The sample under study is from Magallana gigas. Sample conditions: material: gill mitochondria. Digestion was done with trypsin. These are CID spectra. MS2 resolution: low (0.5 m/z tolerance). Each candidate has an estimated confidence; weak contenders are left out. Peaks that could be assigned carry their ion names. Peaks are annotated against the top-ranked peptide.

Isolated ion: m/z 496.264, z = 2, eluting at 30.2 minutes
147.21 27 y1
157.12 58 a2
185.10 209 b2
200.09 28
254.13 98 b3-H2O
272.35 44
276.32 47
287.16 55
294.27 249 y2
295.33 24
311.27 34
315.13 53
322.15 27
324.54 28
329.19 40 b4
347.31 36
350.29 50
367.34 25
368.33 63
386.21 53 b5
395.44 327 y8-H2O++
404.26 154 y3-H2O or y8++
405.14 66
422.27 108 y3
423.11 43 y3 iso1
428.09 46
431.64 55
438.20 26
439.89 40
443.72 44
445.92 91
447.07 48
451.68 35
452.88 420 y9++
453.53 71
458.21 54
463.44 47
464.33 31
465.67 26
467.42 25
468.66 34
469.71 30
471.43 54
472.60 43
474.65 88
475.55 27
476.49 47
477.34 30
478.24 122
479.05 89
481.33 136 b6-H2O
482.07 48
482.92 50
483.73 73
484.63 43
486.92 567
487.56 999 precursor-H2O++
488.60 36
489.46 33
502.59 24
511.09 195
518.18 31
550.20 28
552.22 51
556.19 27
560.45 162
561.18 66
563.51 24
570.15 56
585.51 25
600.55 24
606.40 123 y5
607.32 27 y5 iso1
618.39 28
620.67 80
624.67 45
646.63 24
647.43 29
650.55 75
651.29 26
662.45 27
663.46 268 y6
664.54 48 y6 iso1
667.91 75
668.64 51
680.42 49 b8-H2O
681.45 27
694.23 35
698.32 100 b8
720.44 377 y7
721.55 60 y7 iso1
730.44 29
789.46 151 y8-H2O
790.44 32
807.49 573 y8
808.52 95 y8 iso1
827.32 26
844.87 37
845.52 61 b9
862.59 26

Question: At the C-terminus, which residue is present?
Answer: Lysine, symbol K.

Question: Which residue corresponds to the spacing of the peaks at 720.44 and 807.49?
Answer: Between the peaks lies a gap of 87.05, matching serine (S), for which the residue mass is 87.03.

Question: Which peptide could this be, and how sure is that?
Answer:
  SPSGGIAQFK, 99%

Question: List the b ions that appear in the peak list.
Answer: b2, b4, b5, b8 and b9.

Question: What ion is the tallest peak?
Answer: m/z 487.56 = precursor-H2O++; the whole peptide after loss of water.

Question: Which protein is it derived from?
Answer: CD109 antigen (CGI_10023706, K1QTV1), residues 830 to 839; number of other genes with the same peptide: 1.

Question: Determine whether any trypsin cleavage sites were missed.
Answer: No site was missed.